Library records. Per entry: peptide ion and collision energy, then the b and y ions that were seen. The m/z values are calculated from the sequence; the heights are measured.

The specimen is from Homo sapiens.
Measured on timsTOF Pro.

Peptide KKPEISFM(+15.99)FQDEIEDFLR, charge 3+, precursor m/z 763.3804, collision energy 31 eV
396.72; 100 y6(2+) | 846.88; 76 y13(2+) |
435.27; 76 y3 | 748.86; 76 b12(2+) |
927.43; 67 b15(2+) | 626.82; 65 b10(2+) |
803.37; 65 y12(2+) | 805.40; 65 b13(2+) |
1036.49; 57 y8 | 489.26; 54 b8(2+) |
257.20; 43 b2 | 684.34; 43 b11(2+) |
550.30; 42 y4 | 729.83; 40 y11(2+) |
1016.47; 37 y16(2+) | 340.17; 34 y5(2+) |
830.48; 31 b7 | 596.38; 31 b5 |
1000.97; 28 b16(2+) | 679.34; 22 y5 |
1124.58; 22 b9 | 921.47; 19 y7 |
792.43; 9 y6 | 977.51; 9 b8

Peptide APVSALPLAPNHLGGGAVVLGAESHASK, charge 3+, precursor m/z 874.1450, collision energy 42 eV
539.32; 100 b6 | 1041.56; 30 y22(2+) |
584.83; 28 b12(2+) | 426.23; 28 b5 |
899.46; 24 y9 | 811.95; 22 b18(2+) |
1031.59; 20 b11 | 1098.10; 19 y23(2+) |
234.14; 19 y2 | 861.49; 19 b19(2+) |
529.27; 18 y5 | 998.53; 17 y10 |
1133.62; 17 y24(2+) | 442.24; 15 y4 |
1339.70; 15 y15 | 852.44; 15 y18(2+) |
658.32; 15 y6 | 1226.67; 14 y26(2+) |
1177.13; 14 y25(2+) | 355.20; 14 b4 |
900.97; 13 y19(2+) | 762.42; 12 b17(2+) |
641.37; 11 b13(2+) | 1452.78; 11 y16 |
268.17; 11 b3 | 749.46; 11 b8 |
936.49; 10 y20(2+) | 1090.10; 10 b24(2+) |
820.49; 9 b9 | 786.37; 8 y8 |
1589.84; 7 y17 | 636.37; 7 b7 |
1281.73; 6 b13 | 729.35; 3 y7

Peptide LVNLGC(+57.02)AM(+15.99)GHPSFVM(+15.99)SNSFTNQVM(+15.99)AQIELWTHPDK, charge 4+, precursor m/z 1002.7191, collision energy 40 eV
1166.54; 100 b11 | 359.19; 86 y3 |
327.20; 85 b3 | 967.93; 83 b18(2+) |
875.41; 80 b8 | 440.29; 75 b4 |
1262.57; 71 b23(2+) | 569.80; 69 y9(2+) |
1138.04; 68 y19(2+) | 657.34; 64 b6 |
742.86; 61 y12(2+) | 1081.02; 56 y18(2+) |
932.43; 51 b9 | 1337.68; 49 y11 |
1266.65; 45 y10 | 1025.51; 44 y8 |
597.30; 39 y5 | 1069.49; 33 b10 |
783.38; 27 y6 | 896.46; 14 y7

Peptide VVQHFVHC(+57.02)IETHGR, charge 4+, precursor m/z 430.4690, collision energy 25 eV
599.29; 100 y5 | 505.24; 77 y8(2+) |
712.37; 73 y6 | 470.25; 58 y4 |
1009.46; 46 y8 | 611.33; 41 b5 |
872.40; 39 y7 | 554.77; 36 y9(2+) |
369.20; 34 y3 | 696.83; 33 y11(2+) |
232.14; 31 y2 | 464.26; 28 b4 |
356.69; 25 y6(2+) | 847.46; 25 b7 |
628.30; 24 y10(2+) | 424.23; 24 b7(2+) |
1108.53; 22 y9 | 504.25; 22 b8(2+) |
436.71; 15 y7(2+)

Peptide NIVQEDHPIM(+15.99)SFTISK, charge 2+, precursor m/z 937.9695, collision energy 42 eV
699.33; 100 b6 | 584.30; 86 b5 |
682.38; 85 y6 | 455.26; 80 b4 |
836.39; 67 b7 | 228.13; 65 b2 |
327.20; 65 b3 | 448.28; 63 y4 |
234.14; 60 y2 | 595.34; 59 y5 |
347.23; 52 y3 | 1291.64; 52 y11 |
1420.68; 49 y12 | 1039.55; 40 y9 |
1193.56; 32 b10 | 1176.61; 30 y10 |
942.50; 24 y8 | 1427.66; 15 b12 |
1280.59; 13 b11 | 1528.71; 12 b13

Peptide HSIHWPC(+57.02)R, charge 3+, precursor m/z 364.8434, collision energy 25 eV
432.20; 100 y3 | 618.28; 47 y4 |
225.10; 29 b2 | 338.18; 21 b3 |
335.15; 18 y2 | 475.24; 11 b4 |
755.34; 4 y5

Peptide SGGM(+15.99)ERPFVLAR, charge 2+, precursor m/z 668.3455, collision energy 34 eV
702.43; 100 y6 | 634.26; 30 b6 |
1161.57; 27 b11 | 349.12; 24 b4 |
458.31; 24 y4 | 878.38; 22 b8 |
359.24; 21 y3 | 202.08; 19 b3 |
605.38; 15 y5 | 731.31; 14 b7 |
977.45; 6 b9 | 1090.54; 5 b10

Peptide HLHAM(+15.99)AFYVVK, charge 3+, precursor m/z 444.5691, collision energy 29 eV
388.21; 100 b3 | 303.64; 91 b5(2+) |
345.25; 76 y3 | 726.42; 62 y6 |
251.15; 59 b2 | 339.16; 48 b6(2+) |
824.39; 48 b7 | 459.25; 39 b4 |
246.18; 32 y2 | 677.32; 29 b6 |
606.28; 26 b5

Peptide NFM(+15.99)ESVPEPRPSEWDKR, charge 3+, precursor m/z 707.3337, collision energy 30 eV
856.42; 100 y14(2+) | 538.20; 75 b4 |
929.94; 73 y15(2+) | 585.80; 68 y9(2+) |
724.30; 56 b6 | 303.21; 55 y2 |
758.84; 42 b13(2+) | 698.85; 36 y11(2+) |
791.90; 24 y13(2+)

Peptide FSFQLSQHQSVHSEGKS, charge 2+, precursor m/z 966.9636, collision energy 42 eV
382.18; 100 b3 | 958.46; 72 y9 |
510.23; 41 b4 | 235.11; 28 b2 |
1423.69; 26 y13

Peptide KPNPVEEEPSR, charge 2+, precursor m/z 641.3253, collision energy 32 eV
942.45; 100 y8 | 617.29; 97 y5 |
1153.55; 81 y10 | 488.25; 75 y4 |
340.20; 70 b3 | 359.20; 69 y3 |
746.33; 56 y6 | 1056.50; 39 y9

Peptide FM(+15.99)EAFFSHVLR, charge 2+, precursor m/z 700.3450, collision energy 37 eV
611.36; 100 y5 | 905.50; 92 y7 |
424.15; 90 b3 | 976.54; 87 y8 |
758.43; 72 y6 | 1105.58; 70 y9 |
288.20; 53 y2 | 387.27; 53 y3 |
524.33; 42 y4 | 495.19; 40 b4 |
295.11; 39 b2 | 642.26; 33 b5 |
1112.49; 28 b9 | 1013.42; 16 b8 |
1225.57; 13 b10